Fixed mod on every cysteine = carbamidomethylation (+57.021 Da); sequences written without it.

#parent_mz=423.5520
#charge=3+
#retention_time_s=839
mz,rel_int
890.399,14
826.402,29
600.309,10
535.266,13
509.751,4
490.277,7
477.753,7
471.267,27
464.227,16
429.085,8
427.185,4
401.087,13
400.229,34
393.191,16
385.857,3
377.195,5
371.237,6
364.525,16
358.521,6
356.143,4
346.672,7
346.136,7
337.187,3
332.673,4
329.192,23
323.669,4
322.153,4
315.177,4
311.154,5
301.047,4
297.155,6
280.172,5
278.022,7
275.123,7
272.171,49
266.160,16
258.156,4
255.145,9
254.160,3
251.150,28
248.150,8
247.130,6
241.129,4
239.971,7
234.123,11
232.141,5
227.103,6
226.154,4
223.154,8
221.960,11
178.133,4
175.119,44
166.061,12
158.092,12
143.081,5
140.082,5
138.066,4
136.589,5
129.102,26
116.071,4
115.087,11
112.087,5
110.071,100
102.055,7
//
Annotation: {"y1 +R": 175.12, "y2 +M[+15.9949]": 322.15, "y3 +A": 393.19, "y4 +A": 464.23, "y5 +A": 535.27, "y8 +PEE": 890.40, "y9²⁺ +K": 509.75, "y10³⁺ +H": 385.86, "b2 +LH": 251.15, "y1-NH3": 158.09, "y2-CH4SO": 258.16, "y3-CH4SO": 329.19, "y4-CH4SO": 400.23, "y5-CH4SO": 471.27, "y6-CH4SO": 600.31, "y8-CH4SO": 826.40, "y9-CH4SO²⁺": 477.75, "a2": 223.15, "internal PEE": 356.14, "E immonium": 102.06, "H immonium": 110.07, "R-NH3 immonium": 112.09}
Peptide: LHKPEEAAAM[+15.9949]R
Certainty: 99%
Modifications: oxidation on M10 | Cleavages seen: 8 of 10 | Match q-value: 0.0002 | Neutral mass: 1267.634 Da | Stretches of unproven order: P4-E6

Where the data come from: Digestion was done with trypsin. The instrument in this experiment was Q Exactive HF; ions were fragmented by HCD.